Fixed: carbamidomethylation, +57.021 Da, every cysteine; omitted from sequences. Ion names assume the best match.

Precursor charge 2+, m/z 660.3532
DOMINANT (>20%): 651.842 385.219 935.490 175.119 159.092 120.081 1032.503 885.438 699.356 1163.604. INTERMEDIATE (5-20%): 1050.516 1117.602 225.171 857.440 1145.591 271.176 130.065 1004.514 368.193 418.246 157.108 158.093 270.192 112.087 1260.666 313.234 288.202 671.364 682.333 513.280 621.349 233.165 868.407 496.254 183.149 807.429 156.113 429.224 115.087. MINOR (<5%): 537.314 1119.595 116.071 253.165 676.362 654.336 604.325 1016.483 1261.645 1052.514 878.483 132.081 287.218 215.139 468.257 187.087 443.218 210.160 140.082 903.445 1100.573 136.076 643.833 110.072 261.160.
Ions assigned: 175.119: y_1 +R; 288.202: y_2 +L; 621.349: y_4 +WF; 807.429: y_5 +W; 935.490: y_7 +GA; 1050.516: y_8 +D; 1163.604: y_9 +L; 270.192: b_2 +RL; 385.219: b_3 +D; 513.280: b_5 +GA; 699.356: b_6 +W; 885.438: b_7 +W; 443.218: b_7^2; 1032.503: b_8 +F; 1145.591: b_9 +L; 157.108: y_1-18; 158.093: y_1-17; 271.176: y_2-17; 418.246: y_3-17; 604.325: y_4-17; 253.165: b_2-17; 368.193: b_3-17; 496.254: b_5-17; 682.333: b_6-17; 868.407: b_7-17; 671.364: a_6; 857.440: a_7; 1004.514: a_8; 651.842: p-17^2; 233.165: int(FL-28); 261.160: int(FL); 112.087: immonium R-17; 120.081: immonium F; 159.092: immonium W
Suggested sequence: RLDGAWWFLR, confident
PTMs: none; Monoisotopic mass: 1318.6935 Da; Source protein: Tubulointerstitial nephritis antigen-like (TINAGL1, Q9GZM7); Protein's organism: Homo sapiens

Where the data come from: This one is from Homo sapiens. MS/MS fragmentation: HCD.